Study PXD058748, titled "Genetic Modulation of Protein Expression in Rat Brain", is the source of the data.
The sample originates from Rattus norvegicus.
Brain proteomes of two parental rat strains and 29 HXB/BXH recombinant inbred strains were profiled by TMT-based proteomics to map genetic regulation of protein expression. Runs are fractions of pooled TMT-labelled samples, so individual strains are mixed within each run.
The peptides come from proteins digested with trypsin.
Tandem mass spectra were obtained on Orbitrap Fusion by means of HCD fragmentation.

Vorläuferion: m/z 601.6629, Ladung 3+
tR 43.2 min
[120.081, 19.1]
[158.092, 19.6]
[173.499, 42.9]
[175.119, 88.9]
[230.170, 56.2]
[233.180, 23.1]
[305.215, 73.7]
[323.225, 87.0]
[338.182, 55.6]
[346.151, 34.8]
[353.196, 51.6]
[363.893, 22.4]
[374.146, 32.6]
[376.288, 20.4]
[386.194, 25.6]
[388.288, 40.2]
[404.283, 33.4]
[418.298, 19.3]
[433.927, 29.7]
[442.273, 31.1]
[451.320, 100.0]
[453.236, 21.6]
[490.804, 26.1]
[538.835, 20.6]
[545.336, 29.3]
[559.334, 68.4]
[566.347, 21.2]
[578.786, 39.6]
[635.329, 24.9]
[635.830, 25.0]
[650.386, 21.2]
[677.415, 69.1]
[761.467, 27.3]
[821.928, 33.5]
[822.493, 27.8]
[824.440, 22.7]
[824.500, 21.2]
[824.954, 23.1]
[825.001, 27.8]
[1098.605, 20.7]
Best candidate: [TMTpro]-REDAEHNLVLFR, 98%
Modified residues: a TMTpro tag on the N-terminus | Formula: C73[13C]7H128N22[15N]2O23 | Monoisotopic mass: 1801.9760 Da | Matched intensity: 28% | Bond coverage: 6 of 11 | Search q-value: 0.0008 | Source protein: Peripherin (Prph, P21807) | Species: Rattus norvegicus | Measured neutral mass: 1801.967 Da | Order not fixed by the main ion series: R1-D3, A4-E5, V9-F11
Matched peaks:
y1+ 175.12
tag ion 305.22
b3++ 353.20
b7++ 578.79
y6+ 761.47
b8++ isotope 635.83
b8++ 635.33
b5++ 453.24
y9+ 1098.61
y1-NH3+ 158.09
Imm-F 120.08